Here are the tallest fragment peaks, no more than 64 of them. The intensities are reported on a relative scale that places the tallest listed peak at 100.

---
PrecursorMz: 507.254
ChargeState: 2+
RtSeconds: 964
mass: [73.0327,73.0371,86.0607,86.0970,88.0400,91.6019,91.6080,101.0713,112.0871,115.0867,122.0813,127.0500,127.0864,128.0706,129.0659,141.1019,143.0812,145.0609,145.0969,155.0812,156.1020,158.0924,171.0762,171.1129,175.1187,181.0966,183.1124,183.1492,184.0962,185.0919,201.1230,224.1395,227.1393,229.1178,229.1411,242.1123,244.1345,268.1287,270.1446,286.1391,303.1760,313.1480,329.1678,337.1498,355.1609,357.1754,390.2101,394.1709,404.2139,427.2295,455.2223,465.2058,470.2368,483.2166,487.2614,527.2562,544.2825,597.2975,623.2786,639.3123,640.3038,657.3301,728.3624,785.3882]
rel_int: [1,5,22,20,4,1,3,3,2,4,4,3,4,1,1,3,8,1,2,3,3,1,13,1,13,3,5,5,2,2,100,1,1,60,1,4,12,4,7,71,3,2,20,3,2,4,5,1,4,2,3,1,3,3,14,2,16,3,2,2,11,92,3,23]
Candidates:
1. DIGAP[Oxidation]GPSGAR, 45%
2. DLGAP[Oxidation]GPSGAR, 45%
Precursor neutral mass: 1012.493 Da
Matched peaks (best match):
175.1187  y1+
303.1760  y3+
390.2101  y4+
487.2614  y5+
244.1345  y5++
544.2825  y6+
657.3301  y7+
329.1678  y7++
728.3624  y8+
785.3882  y9+
229.1178  b2+
286.1391  b3+
357.1754  b4+
158.0924  y1-NH3+
470.2368  y5-NH3+
640.3038  y7-NH3+
268.1287  b3-H2O+
88.0400  a1+
201.1230  a2+
101.0713  int(GA-CO)
127.0500  int(SG-H2O)
127.0864  int(GP-CO)
129.0659  int(GA)
143.0812  int(P[Oxidation]G-CO)
145.0609  int(SG)
155.0812  int(GP)
171.0762  int(P[Oxidation]G)
171.1129  int(IG)
185.0919  int(AP[Oxidation])
242.1123  int(GAP[Oxidation])
313.1480  int(PSGA)
355.1609  int(P[Oxidation]GPS)
483.2166  int(P[Oxidation]GPSGA)
86.0970  L/I immonium
112.0871  R-NH3 immonium

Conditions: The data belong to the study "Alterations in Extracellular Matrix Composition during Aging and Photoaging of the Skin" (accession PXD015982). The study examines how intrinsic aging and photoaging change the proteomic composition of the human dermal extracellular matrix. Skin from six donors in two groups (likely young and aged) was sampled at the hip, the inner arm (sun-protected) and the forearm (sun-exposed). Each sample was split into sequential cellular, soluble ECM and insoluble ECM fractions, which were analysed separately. The sample: organism: Homo sapiens; material: skin, forearm (sun-exposed); extract: insoluble ECM fraction (CNBr digest). Digestion enzyme: trypsin. Instrument used: LTQ Orbitrap Velos. Fragmentation used: HCD.